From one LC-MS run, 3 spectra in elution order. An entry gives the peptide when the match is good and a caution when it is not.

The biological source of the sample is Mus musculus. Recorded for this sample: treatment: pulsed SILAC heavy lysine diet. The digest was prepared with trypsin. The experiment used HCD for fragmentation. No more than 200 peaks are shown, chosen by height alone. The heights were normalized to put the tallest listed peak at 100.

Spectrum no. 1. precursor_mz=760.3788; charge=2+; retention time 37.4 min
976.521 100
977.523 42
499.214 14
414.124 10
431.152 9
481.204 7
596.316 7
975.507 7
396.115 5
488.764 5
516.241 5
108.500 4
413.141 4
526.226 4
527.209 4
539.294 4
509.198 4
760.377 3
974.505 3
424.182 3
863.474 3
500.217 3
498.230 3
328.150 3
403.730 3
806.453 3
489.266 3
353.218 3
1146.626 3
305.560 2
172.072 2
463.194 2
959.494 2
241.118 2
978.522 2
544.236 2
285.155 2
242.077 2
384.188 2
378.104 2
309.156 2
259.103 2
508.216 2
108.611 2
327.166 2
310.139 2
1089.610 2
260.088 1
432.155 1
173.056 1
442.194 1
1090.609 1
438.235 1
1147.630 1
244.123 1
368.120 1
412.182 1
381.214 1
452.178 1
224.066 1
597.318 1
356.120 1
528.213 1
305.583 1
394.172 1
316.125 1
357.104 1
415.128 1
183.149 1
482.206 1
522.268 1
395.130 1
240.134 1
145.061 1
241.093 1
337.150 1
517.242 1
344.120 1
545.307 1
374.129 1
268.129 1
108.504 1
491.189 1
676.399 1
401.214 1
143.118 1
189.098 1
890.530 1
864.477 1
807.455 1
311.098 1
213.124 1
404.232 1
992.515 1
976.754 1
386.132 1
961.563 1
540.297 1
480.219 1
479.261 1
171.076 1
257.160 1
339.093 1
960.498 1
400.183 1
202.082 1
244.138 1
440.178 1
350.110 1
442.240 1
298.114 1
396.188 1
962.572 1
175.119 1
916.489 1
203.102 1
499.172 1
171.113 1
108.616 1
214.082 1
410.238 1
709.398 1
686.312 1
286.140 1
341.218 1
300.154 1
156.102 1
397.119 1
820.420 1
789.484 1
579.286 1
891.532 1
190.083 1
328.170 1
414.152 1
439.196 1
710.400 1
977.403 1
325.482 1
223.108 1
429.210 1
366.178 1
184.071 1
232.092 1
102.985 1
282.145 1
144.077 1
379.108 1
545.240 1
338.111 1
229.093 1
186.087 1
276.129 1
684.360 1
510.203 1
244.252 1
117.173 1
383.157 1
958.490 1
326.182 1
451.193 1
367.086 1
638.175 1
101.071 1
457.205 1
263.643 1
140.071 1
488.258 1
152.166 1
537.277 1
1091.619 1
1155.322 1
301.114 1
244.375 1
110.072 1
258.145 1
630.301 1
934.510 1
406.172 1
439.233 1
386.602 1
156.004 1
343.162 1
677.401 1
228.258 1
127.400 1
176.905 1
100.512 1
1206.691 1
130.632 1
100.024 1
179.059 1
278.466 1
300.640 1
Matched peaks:
m/z 143.118: GI-CO internal
m/z 144.077: NG-CO internal
m/z 145.061: a2
m/z 171.076: P[+15.9949]G internal
m/z 171.113: GI internal
m/z 172.072: NG internal
m/z 173.056: b2
m/z 175.119: y1
m/z 184.071: SN-H2O internal
m/z 202.082: SN internal
m/z 232.092: a3
m/z 241.093: GSN-H2O internal
m/z 242.077: b3-H2O
m/z 259.103: GSN internal
m/z 260.088: b3
m/z 268.129: P[+15.9949]GP internal
m/z 285.155: NGI internal
m/z 316.125: GSNG internal
m/z 356.120: b4-H2O
m/z 357.104: b4-NH3
m/z 374.129: b4
m/z 381.214: IP[+15.9949]GP internal
m/z 403.730: y8++
m/z 404.232: y8++ isotope
m/z 413.141: b5-H2O
m/z 414.124: b5-NH3
m/z 415.128: b5-NH3 isotope
m/z 431.152: b5
m/z 432.155: b5 isotope
m/z 438.235: P[+15.9949]GPIG internal
m/z 442.240: y4
m/z 488.764: y10++
m/z 489.266: y10++ isotope
m/z 516.241: a6
m/z 517.242: a6 isotope
m/z 522.268: y5-NH3
m/z 526.226: b6-H2O
m/z 527.209: b6-NH3
m/z 528.213: b6-NH3 isotope
m/z 539.294: y5
m/z 540.297: y5 isotope
m/z 544.236: b6
m/z 545.240: b6 isotope
m/z 545.307: y11++
m/z 579.286: y6-NH3
m/z 596.316: y6
m/z 597.318: y6 isotope
m/z 709.398: y7
m/z 710.400: y7 isotope
m/z 760.377: prec++
m/z 806.453: y8
m/z 807.455: y8 isotope
m/z 863.474: y9
m/z 864.477: y9 isotope
m/z 959.494: y10-NH3
m/z 960.498: y10-NH3 isotope
m/z 976.521: y10
m/z 977.523: y10 isotope
m/z 978.522: y10 2nd isotope
m/z 1089.610: y11
m/z 1090.609: y11 isotope
m/z 1091.619: y11 2nd isotope
m/z 1146.626: y12
m/z 1147.630: y12 isotope
Call: DGSNGIP[+15.9949]GPIGPP[+15.9949]GPR
Probability correct: 0.65
Could also be: anything else (prob. 0.35)

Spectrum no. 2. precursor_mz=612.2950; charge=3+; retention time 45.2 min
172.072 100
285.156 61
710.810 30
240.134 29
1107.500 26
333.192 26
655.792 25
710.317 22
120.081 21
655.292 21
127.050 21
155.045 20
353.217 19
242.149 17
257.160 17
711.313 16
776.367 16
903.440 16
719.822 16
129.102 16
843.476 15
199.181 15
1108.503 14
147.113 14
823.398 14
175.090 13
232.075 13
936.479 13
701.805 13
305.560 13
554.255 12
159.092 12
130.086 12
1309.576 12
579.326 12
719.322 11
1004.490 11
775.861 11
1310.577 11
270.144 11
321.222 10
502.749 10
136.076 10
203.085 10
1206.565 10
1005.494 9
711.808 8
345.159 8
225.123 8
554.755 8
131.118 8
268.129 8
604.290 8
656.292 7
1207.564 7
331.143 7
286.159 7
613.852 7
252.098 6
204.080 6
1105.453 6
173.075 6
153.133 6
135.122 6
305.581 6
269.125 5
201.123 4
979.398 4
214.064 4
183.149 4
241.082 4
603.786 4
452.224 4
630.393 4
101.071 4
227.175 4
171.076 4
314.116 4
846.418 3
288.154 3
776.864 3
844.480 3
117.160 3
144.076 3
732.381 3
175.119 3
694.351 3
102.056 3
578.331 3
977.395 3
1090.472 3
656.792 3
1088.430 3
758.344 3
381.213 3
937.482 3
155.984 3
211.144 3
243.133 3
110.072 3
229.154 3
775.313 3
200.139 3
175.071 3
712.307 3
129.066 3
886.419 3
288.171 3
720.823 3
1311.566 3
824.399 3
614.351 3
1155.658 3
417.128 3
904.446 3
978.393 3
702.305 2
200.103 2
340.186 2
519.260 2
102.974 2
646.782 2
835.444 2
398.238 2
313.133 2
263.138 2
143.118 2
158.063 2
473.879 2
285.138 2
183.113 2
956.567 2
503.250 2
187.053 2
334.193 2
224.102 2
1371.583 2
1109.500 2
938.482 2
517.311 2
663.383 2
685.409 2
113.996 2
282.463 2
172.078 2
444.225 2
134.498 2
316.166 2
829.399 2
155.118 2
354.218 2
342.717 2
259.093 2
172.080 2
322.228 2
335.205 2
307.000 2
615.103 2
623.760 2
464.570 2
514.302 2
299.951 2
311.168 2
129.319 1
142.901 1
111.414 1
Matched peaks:
m/z 101.071: Imm-Q
m/z 102.056: Imm-E
m/z 129.102: y1-H2O
m/z 130.086: y1-NH3
m/z 144.076: a2
m/z 147.113: y1
m/z 155.045: b2-NH3
m/z 159.092: Imm-W
m/z 172.072: b2
m/z 173.075: b2 isotope
m/z 175.090: CV-CO internal
m/z 199.181: LL-CO internal
m/z 203.085: CV internal
m/z 204.080: QC-CO internal
m/z 227.175: LL internal
m/z 232.075: QC internal
m/z 242.149: LQ internal
m/z 257.160: a3
m/z 268.129: b3-NH3
m/z 285.156: b3
m/z 286.159: b3 isotope
m/z 316.166: y2-NH3
m/z 331.143: QCV internal
m/z 333.192: y2
m/z 334.193: y2 isotope
m/z 345.159: LQC internal
m/z 381.213: b4-NH3
m/z 398.238: b4
m/z 444.225: y3-H2O
m/z 452.224: y8++
m/z 502.749: y9++
m/z 503.250: y9++ isotope
m/z 519.260: y4
m/z 554.255: y10++
m/z 554.755: y10++ isotope
m/z 603.786: y11++
m/z 646.782: y12-NH3++
m/z 655.292: y12++
m/z 655.792: y12++ isotope
m/z 656.292: y12++ 2nd isotope
m/z 656.792: y12++ 3rd isotope
m/z 710.317: y13-H2O++
m/z 710.810: y13-NH3++
m/z 711.313: y13-NH3++ isotope
m/z 719.322: y13++
m/z 719.822: y13++ isotope
m/z 732.381: y6
m/z 775.861: y14++
m/z 776.367: y14++ isotope
m/z 776.864: y14++ 2nd isotope
m/z 823.398: y15-H2O++
m/z 829.399: y7-NH3
m/z 846.418: y7
m/z 886.419: y8-NH3
m/z 903.440: y8
m/z 904.446: y8 isotope
m/z 1004.490: y9
m/z 1005.494: y9 isotope
m/z 1090.472: y10-NH3
m/z 1107.500: y10
m/z 1108.503: y10 isotope
m/z 1109.500: y10 2nd isotope
m/z 1206.565: y11
m/z 1207.564: y11 isotope
m/z 1309.576: y12
m/z 1310.577: y12 isotope
Call: GNLLQCVCTGNGRGEWK
Probability correct: 0.99
Modified residues: none
Formula: C76H123N25O24S2
Calculated monoisotopic mass: 1833.8614 Da
Intensity explained: 64%
Bond coverage: 13 of 16
Source protein: Fibronectin (Fn1, P11276)
Species: Mus musculus

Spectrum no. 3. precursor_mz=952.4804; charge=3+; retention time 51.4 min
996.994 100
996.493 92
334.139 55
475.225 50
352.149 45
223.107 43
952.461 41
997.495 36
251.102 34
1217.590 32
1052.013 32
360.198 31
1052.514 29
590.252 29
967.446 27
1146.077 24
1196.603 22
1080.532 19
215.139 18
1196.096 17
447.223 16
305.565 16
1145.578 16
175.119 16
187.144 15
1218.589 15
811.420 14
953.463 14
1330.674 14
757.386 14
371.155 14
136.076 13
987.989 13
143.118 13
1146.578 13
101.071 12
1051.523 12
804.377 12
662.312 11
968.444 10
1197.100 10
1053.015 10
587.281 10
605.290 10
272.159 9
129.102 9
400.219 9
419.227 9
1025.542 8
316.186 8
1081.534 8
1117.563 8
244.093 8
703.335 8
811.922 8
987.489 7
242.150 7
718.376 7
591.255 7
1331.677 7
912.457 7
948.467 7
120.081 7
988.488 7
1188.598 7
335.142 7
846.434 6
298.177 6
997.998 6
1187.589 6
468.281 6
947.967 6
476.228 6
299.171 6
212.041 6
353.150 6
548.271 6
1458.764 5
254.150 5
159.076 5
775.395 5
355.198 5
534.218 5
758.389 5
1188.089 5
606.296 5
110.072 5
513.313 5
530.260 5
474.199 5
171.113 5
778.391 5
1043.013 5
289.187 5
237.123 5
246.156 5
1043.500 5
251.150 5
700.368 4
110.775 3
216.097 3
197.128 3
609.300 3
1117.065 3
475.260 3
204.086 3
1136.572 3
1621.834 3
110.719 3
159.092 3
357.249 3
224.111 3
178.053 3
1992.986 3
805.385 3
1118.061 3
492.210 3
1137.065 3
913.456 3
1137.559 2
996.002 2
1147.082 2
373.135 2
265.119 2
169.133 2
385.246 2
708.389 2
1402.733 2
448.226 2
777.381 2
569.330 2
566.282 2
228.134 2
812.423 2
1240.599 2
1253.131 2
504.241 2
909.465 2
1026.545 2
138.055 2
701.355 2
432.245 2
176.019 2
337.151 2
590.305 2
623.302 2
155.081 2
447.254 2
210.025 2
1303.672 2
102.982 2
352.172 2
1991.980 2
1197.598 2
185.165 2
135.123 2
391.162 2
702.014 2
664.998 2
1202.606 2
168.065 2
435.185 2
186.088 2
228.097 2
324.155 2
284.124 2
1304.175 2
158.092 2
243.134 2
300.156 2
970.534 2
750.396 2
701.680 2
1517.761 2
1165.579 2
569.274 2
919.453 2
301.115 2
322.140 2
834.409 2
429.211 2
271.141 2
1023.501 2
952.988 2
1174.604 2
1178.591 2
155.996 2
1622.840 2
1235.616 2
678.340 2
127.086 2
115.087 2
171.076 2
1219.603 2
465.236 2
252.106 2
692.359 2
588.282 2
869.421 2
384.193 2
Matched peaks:
m/z 101.071: Imm-Q
m/z 110.072: Imm-H
m/z 127.086: PG-CO internal
m/z 136.076: Imm-Y
m/z 143.118: GL-CO internal
m/z 155.081: PG internal
m/z 158.092: y1-NH3
m/z 159.076: TG internal
m/z 171.113: GL internal
m/z 175.119: y1
m/z 186.088: NA internal
m/z 187.144: TI-CO internal
m/z 197.128: TI-H2O internal
m/z 215.139: TI internal
m/z 223.107: a2
m/z 224.111: a2 isotope
m/z 237.123: YT-CO internal
m/z 242.150: LQ internal
m/z 246.156: y2
m/z 251.102: b2
m/z 251.150: IH internal
m/z 252.106: b2 isotope
m/z 254.150: ITG-H2O internal
m/z 265.119: YT internal
m/z 272.159: ITG internal
m/z 298.177: TIT-H2O internal
m/z 299.171: GLQ internal
m/z 301.115: DNA internal
m/z 316.186: TIT internal
m/z 324.155: a3
m/z 334.139: b3-H2O
m/z 335.142: b3-H2O isotope
m/z 352.149: b3
m/z 352.172: y6++
m/z 353.150: b3 isotope
m/z 360.198: y3
m/z 371.155: PGTD internal
m/z 385.246: ITGL internal
m/z 400.219: TGLQ internal
m/z 447.223: b4-H2O
m/z 448.226: b4-H2O isotope
m/z 465.236: b4
m/z 475.225: y4
m/z 476.228: y4 isotope
m/z 534.218: PGTDY internal
m/z 548.271: b5-H2O
m/z 566.282: b5
m/z 590.252: y5
m/z 591.255: y5 isotope
m/z 605.290: b6-H2O
m/z 606.296: b6-H2O isotope
m/z 609.300: y10++
m/z 623.302: b6
m/z 662.312: PGTDYK internal
m/z 703.335: y6
m/z 718.376: b7-H2O
m/z 804.377: y7
m/z 805.385: y7 isotope
m/z 811.420: y13++
m/z 811.922: y13++ isotope
m/z 812.423: y13++ 2nd isotope
m/z 846.434: b8-H2O
m/z 919.453: y15++
m/z 947.967: y16++
m/z 948.467: y16++ isotope
m/z 967.446: y8
m/z 968.444: y8 isotope
m/z 987.489: y17-H2O++
m/z 987.989: y17-NH3++
m/z 988.488: y17-NH3++ isotope
m/z 996.493: y17++
m/z 996.994: y17++ isotope
m/z 997.495: y17++ 2nd isotope
m/z 997.998: y17++ 3rd isotope
m/z 1051.523: y18-H2O++
m/z 1052.013: y18-NH3++
m/z 1052.514: y18-NH3++ isotope
m/z 1053.015: y18-NH3++ 2nd isotope
m/z 1080.532: y9
m/z 1081.534: y9 isotope
m/z 1117.065: y19++
m/z 1136.572: y20-H2O++
m/z 1137.065: y20-H2O++ isotope
m/z 1137.559: y20-H2O++ 2nd isotope
m/z 1145.578: y20++
m/z 1146.077: y20++ isotope
m/z 1146.578: y20++ 2nd isotope
m/z 1147.082: y20++ 3rd isotope
m/z 1187.589: y21-NH3++
m/z 1188.089: y21-NH3++ isotope
m/z 1188.598: y21-NH3++ 2nd isotope
m/z 1196.096: y21++
m/z 1196.603: y21++ isotope
m/z 1197.100: y21++ 2nd isotope
m/z 1197.598: y21++ 3rd isotope
m/z 1217.590: y10
m/z 1218.589: y10 isotope
m/z 1330.674: y11
m/z 1331.677: y11 isotope
m/z 1458.764: y12
m/z 1621.834: y13
m/z 1622.840: y13 isotope
m/z 1991.980: y17
m/z 1992.986: y17 isotope
Call: SYTITGLQPGTDYKIHLYTLN[+0.9840]DNAR
Probability correct: 0.99
Modified residues: deamidation on N21
Formula: C127H195N33O42
Calculated monoisotopic mass: 2854.4137 Da
Intensity explained: 78%
Bond coverage: 21 of 24
Source protein: Fibronectin (Fn1, P11276)
Species: Mus musculus